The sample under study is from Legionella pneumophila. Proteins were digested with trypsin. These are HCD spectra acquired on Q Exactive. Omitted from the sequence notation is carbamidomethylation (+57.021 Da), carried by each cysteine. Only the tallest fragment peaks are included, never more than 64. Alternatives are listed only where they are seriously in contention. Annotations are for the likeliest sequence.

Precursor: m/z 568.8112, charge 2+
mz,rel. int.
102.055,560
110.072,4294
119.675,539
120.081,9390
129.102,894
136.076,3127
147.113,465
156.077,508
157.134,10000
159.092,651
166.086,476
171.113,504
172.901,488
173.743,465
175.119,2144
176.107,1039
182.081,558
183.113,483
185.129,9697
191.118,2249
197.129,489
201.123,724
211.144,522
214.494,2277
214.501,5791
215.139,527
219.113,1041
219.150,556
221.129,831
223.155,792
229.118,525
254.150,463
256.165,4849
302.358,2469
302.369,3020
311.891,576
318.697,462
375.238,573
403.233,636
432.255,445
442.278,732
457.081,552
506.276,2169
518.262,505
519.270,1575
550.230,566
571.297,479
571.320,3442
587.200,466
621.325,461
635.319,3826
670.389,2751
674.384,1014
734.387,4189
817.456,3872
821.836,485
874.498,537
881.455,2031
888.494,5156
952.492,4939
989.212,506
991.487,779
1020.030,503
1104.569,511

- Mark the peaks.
  175.119 y1+, 506.276 y4+, 635.319 y5+, 734.387 y6+, 881.455 y7+, 952.492 y8+, 185.129 b2+, 256.165 b3+, 403.233 b4+, 442.278 y4-CH4SO+, 571.320 y5-CH4SO+, 670.389 y6-CH4SO+, 817.456 y7-CH4SO+, 888.494 y8-CH4SO+, 157.134 a2+, 375.238 a4+, 191.118 int(AF-CO), 201.123 int(VE-CO), 219.113 int(AF), 229.118 int(VE), 102.055 imm E, 120.081 imm F

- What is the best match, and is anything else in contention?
  AIAFVEALM(+15.99)R (high, 99%)

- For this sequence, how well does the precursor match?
  The calculated m/z equals 568.8103; accordingly, the error equals +1.7 ppm.

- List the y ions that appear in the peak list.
  y1, y4, y5, y6, y7 and y8.

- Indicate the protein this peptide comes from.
  Type 4 coupling protein DotL (dotL, Q5ZYC6), residues 244 to 253.